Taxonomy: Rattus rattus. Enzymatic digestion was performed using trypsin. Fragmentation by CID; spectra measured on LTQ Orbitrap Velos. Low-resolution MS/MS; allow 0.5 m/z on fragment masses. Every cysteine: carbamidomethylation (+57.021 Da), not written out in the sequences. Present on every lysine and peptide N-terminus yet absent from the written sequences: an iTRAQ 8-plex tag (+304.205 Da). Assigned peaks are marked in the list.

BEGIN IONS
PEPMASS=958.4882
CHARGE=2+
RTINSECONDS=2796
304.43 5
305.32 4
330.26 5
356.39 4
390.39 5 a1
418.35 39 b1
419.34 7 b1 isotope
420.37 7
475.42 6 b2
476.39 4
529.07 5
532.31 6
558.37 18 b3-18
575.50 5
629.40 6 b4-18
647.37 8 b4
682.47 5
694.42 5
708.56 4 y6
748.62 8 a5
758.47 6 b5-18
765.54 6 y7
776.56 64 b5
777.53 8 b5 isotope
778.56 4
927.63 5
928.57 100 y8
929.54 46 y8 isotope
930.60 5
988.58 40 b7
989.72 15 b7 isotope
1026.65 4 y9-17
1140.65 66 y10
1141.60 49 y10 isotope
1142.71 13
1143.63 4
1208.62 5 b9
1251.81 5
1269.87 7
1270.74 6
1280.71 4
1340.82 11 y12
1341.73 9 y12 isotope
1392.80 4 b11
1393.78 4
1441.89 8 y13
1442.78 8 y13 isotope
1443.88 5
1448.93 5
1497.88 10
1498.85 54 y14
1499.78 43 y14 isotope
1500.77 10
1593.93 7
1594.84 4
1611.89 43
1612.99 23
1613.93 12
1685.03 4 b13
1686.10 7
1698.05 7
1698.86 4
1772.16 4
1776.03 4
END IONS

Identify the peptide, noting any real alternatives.
IGTAEPDYGALYEGR [firm]

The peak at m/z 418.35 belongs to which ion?
The signal at m/z 418.35 corresponds to b1, namely the first residue (I), charge 1+.

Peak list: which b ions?
b1, b2, b4, b5, b7, b9, b11 and b13.